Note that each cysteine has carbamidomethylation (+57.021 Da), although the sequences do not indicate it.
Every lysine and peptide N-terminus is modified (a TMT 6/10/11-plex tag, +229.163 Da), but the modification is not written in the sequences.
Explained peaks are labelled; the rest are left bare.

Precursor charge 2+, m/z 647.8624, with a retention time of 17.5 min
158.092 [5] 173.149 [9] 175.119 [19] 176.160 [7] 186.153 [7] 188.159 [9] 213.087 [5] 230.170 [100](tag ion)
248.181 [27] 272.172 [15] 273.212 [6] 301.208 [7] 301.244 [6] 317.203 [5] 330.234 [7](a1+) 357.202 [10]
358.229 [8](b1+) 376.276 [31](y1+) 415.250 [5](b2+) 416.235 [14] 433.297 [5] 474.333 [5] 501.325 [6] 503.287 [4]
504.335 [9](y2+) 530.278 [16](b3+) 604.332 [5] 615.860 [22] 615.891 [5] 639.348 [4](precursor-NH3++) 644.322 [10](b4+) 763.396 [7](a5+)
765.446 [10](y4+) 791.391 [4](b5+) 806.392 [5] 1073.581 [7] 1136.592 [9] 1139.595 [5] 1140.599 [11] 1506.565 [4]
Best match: QGDNFQK
Est. probability: 0.99
Competing matches: none
Calculated monoisotopic mass: 1293.7083 Da
Share of listed intensity explained: 46%
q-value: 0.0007
Protein match: FYVE, RhoGEF and PH domain containing 6 (Fgd6, A0A0G2K7L6)
Position in protein: 1039-1045
Residues whose order the peaks leave open: none

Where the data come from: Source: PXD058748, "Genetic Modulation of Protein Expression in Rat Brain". Sampled organism(s): Rattus norvegicus. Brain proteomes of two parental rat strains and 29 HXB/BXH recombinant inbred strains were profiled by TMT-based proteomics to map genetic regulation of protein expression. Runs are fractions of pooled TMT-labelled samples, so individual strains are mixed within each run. Experimental condition: material: whole brain. Digested with trypsin. Spectra were recorded on Orbitrap Fusion using HCD fragmentation.